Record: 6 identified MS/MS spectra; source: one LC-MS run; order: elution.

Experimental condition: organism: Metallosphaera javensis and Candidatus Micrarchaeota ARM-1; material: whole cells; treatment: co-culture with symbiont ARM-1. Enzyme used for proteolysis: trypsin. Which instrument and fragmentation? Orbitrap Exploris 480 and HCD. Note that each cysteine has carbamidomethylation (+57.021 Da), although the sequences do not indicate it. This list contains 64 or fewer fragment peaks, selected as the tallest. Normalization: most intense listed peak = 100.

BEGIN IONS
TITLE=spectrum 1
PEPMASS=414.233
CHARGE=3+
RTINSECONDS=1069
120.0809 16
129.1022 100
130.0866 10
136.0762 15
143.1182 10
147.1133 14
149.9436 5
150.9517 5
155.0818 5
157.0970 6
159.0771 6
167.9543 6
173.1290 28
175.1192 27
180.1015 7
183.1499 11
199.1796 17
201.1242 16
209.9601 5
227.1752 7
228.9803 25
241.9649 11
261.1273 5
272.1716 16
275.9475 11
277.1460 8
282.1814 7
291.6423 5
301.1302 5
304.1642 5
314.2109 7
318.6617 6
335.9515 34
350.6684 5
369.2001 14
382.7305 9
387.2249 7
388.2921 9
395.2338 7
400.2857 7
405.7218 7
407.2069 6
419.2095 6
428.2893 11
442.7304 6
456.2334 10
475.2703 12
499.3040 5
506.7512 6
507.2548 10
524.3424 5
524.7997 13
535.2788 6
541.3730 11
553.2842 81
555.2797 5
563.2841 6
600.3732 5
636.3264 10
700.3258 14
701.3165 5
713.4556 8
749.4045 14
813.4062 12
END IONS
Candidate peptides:
1. KVTVIM[Oxidation]PSHGR | 0.99
Molecular formula: C53H93N17O15S
Order not fixed by the main ion series: K1-V4, H9-G10
Labelled peaks: {"175.1192": "y1+", "277.1460": "y5++", "314.2109": "internal TVI", "350.6684": "y6++", "369.2001": "y3+", "407.2069": "y7++", "428.2893": "b4+", "456.2334": "y4+", "524.3424": "b5-NH3+", "535.2788": "y5-H2O+", "541.3730": "b5+", "553.2842": "y5+", "636.3264": "y6-CH4SO+", "700.3258": "y6+", "749.4045": "y7-CH4SO+", "813.4062": "y7+"}

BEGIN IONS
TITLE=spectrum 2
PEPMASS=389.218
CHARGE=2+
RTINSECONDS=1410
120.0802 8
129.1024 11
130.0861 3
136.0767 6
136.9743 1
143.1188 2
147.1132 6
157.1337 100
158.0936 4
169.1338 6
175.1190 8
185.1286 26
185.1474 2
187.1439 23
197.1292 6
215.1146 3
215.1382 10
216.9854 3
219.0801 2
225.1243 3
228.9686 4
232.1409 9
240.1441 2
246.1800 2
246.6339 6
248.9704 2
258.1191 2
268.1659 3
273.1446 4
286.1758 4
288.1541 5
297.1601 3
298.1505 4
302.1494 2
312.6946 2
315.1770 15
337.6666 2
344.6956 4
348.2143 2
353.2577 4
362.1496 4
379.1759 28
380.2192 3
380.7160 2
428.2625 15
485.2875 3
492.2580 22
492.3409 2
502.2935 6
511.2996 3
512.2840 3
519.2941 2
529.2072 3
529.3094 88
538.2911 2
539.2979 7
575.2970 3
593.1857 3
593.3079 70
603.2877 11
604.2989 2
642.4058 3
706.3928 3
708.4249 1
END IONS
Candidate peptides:
1. ALTIM[Oxidation]GR | 0.99
Molecular formula: C32H60N10O10S
Order not fixed by the main ion series: none
Labelled peaks: {"157.1337": "a2+", "158.0936": "y1-NH3+", "175.1190": "y1+", "185.1286": "b2+", "187.1439": "internal LT-CO", "197.1292": "internal LT-H2O", "215.1146": "y2-NH3+", "215.1382": "internal LT", "232.1409": "y2+", "246.6339": "y4++", "268.1659": "b3-H2O+", "286.1758": "b3+", "288.1541": "y5-H2O++", "297.1601": "y5++", "315.1770": "y3-CH4SO+", "344.6956": "y6-H2O++", "362.1496": "y3-NH3+", "379.1759": "y3+", "428.2625": "y4-CH4SO+", "492.2580": "y4+", "529.3094": "y5-CH4SO+", "575.2970": "y5-H2O+", "593.3079": "y5+", "706.3928": "y6+"}

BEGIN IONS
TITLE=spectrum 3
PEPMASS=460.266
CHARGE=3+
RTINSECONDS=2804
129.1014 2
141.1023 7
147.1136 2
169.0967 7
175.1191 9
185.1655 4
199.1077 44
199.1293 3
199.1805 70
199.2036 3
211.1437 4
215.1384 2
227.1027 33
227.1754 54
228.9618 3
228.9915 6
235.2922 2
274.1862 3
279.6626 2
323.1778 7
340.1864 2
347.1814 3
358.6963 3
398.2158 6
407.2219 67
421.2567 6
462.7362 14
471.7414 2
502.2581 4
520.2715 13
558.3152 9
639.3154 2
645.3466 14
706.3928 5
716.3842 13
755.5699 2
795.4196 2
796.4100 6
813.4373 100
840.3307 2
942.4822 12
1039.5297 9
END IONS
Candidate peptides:
1. ILIPEPASHFVR | 0.99
Molecular formula: C65H103N17O16
Order not fixed by the main ion series: none
Labelled peaks: {"141.1023": "internal PA-CO", "169.0967": "internal PA", "175.1191": "y1+", "199.1077": "internal PE-CO", "199.1805": "a2+", "211.1437": "internal IP", "227.1027": "internal PE", "227.1754": "b2+", "274.1862": "y2+", "279.6626": "y4++", "323.1778": "y5++", "340.1864": "internal IPE", "347.1814": "y9+++", "358.6963": "y6++", "398.2158": "y7-H2O++", "407.2219": "y7++", "421.2567": "y3+", "462.7362": "y8-H2O++", "471.7414": "y8++", "520.2715": "y9++", "558.3152": "y4+", "645.3466": "y5+", "716.3842": "y6+", "795.4196": "y7-H2O+", "796.4100": "y7-NH3+", "813.4373": "y7+", "942.4822": "y8+", "1039.5297": "y9+"}

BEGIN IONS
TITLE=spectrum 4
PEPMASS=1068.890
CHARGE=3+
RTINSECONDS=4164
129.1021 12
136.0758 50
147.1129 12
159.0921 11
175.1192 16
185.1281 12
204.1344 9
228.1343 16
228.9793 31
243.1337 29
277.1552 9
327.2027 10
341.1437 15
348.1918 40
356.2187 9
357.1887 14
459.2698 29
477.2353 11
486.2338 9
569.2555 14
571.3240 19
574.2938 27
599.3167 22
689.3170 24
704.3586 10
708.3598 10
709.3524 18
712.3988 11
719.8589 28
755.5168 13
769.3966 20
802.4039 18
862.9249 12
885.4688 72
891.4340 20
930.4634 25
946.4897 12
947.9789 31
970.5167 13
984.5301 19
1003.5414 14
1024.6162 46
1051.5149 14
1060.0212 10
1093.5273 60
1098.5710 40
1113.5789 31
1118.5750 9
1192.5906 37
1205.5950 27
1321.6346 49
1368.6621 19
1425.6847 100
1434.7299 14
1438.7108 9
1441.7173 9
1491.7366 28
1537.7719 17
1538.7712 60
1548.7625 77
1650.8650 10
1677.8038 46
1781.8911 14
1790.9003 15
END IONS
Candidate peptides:
1. INVMGLRGEQPNEVILDNVEVPEENVLGK | 0.90
Molecular formula: C138H230N38O47S
Order not fixed by the main ion series: I1-N2, M4-E9, P11-E13, D17-V19, P22-L27
Labelled peaks: {"129.1021": "y1-H2O+", "147.1129": "y1+", "204.1344": "y2+", "228.1343": "b2+", "327.2027": "b3+", "341.1437": "internal PNE", "569.2555": "internal PEENV", "719.8589": "b13++", "769.3966": "b14++", "885.4688": "y8+", "970.5167": "b9+", "984.5301": "y9+", "1098.5710": "b10+", "1113.5789": "y10+", "1438.7108": "b13+", "1441.7173": "y13+", "1537.7719": "b14+", "1650.8650": "b15+"}

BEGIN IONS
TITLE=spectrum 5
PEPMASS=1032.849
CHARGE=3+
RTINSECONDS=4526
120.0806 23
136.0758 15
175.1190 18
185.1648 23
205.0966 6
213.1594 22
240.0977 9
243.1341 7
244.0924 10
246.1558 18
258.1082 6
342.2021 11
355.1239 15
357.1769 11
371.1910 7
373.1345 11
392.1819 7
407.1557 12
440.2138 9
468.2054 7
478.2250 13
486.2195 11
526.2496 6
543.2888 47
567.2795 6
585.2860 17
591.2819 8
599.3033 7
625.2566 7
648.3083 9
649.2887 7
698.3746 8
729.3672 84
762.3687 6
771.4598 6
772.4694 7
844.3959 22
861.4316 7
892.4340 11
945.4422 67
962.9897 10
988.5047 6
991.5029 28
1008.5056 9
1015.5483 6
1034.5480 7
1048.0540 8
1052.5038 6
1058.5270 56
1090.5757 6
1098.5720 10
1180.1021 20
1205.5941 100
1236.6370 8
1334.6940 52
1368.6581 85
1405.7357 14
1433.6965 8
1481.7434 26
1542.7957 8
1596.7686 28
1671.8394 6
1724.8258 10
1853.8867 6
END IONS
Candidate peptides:
1. FGSDFAIYTLGPGVEHAPFVVSVIDSSER | 0.99
Molecular formula: C142H210N34O44
Order not fixed by the main ion series: F1-G2, S3-D4, F5-A6, L10-G11, P12-V14, P18-F19, S22-D25, S26-E28
Labelled peaks: {"120.0806": "imm F", "136.0758": "imm Y", "175.1190": "y1+", "205.0966": "b2+", "407.1557": "b4+", "478.2250": "y4+", "625.2566": "b6+", "892.4340": "y8+", "962.9897": "y18++", "991.5029": "y9+", "1048.0540": "y20++", "1090.5757": "y10+", "1098.5720": "y21++", "1180.1021": "y22++", "1236.6370": "y23++", "1334.6940": "y12+", "1405.7357": "y13+", "1542.7957": "y14+", "1671.8394": "y15+"}

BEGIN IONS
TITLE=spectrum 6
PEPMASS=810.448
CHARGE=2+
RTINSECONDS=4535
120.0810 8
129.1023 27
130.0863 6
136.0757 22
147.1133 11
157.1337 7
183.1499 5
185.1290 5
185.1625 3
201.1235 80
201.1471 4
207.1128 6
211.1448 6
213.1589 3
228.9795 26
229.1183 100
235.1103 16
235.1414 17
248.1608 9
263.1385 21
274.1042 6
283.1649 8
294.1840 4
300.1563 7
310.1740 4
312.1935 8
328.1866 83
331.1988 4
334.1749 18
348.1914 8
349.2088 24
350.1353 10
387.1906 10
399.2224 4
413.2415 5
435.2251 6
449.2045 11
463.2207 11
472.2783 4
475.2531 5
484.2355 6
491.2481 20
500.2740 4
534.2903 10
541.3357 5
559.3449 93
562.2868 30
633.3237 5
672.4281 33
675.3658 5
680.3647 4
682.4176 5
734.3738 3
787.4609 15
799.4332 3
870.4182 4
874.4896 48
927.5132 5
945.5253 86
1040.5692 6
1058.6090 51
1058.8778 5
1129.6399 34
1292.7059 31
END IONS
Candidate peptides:
1. DIVYAIASDLPLTTK | 0.99
Molecular formula: C74H122N16O24
Order not fixed by the main ion series: D1-I2, P11-L12
Labelled peaks: {"129.1023": "y1-H2O+", "130.0863": "y1-NH3+", "136.0757": "imm Y", "147.1133": "y1+", "157.1337": "internal AI-CO", "183.1499": "internal LP-CO", "185.1290": "internal AI", "201.1235": "a2+", "211.1448": "internal LP", "213.1589": "internal IV", "229.1183": "b2+", "248.1608": "y2+", "263.1385": "internal VY", "274.1042": "internal ASD", "310.1740": "b3-H2O+", "312.1935": "internal PLT", "328.1866": "b3+", "331.1988": "y3-H2O+", "334.1749": "internal VYA", "348.1914": "internal YAI", "349.2088": "y3+", "387.1906": "internal IASD", "413.2415": "internal PLTT", "491.2481": "b4+", "534.2903": "a5+", "541.3357": "y5-H2O+", "559.3449": "y5+", "562.2868": "b5+", "672.4281": "y6+", "675.3658": "b6+", "787.4609": "y7+", "874.4896": "y8+", "927.5132": "y9-H2O+", "945.5253": "y9+", "1058.6090": "y10+", "1129.6399": "y11+", "1292.7059": "y12+"}